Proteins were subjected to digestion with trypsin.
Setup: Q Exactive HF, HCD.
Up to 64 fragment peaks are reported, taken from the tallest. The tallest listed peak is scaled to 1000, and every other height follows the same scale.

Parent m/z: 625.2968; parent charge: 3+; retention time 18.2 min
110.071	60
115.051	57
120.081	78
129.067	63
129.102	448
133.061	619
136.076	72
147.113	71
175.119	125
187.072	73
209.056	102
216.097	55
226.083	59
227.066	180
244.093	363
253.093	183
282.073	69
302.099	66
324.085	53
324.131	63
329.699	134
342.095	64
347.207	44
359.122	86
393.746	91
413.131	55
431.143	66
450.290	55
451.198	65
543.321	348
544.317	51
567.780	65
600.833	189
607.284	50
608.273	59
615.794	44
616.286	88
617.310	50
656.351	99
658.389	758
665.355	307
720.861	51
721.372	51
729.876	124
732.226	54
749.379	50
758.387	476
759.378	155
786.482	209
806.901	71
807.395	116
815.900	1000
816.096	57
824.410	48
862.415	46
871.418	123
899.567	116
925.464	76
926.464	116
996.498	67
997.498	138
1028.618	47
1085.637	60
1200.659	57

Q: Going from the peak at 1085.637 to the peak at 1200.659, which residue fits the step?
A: The spacing of 115.022 matches aspartate (D), whose residue mass is 115.027.

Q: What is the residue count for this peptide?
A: 17 residues.

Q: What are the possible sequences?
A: DQDGEEDGEIKPTLTAR
Certainty: 99%

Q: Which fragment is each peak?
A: 815.900 is y15++, 658.389 is y6, 758.387 is y14++, 244.093 is b2, 543.321 is y10++, 665.355 is y12++, 786.482 is y7, 600.833 is y11++, 227.066 is b2-NH3, 329.699 is y6++, 175.119 is y1, 729.876 is y13++, 871.418 is y16-NH3++, 899.567 is y8, 807.395 is y15-NH3++, 656.351 is y12-H2O++, 393.746 is y7++, 359.122 is b3, 187.072 is int(GE), 806.901 is y15-H2O++, 302.099 is int(DGE), 431.143 is int(DGEE), 342.095 is b3-NH3, 1085.637 is y10, 226.083 is b2-H2O, 1200.659 is y11, 216.097 is a2, 450.290 is y8++, 749.379 is y14-H2O++, 1028.618 is y9, 347.207 is y3